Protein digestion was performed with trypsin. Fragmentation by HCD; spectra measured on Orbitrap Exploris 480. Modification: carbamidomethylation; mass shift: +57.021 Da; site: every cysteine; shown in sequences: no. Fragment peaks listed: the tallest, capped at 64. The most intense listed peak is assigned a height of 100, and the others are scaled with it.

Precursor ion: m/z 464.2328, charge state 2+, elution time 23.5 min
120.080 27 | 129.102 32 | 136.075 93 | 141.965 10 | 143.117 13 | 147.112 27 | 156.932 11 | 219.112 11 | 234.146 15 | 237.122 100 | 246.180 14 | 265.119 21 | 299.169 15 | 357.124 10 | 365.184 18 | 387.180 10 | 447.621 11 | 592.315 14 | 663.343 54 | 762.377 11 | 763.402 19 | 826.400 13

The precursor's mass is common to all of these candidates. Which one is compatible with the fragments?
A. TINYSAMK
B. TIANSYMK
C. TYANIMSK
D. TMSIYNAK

C.

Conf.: 0.99
Peaks accounted for: 129.102 [y1-H2O] | 136.075 [immonium Y] | 147.112 [y1] | 234.146 [y2] | 237.122 [a2] | 265.119 [b2] | 299.169 [internal-ANI] | 365.184 [y3] | 592.315 [y5] | 663.343 [y6] | 826.400 [y7]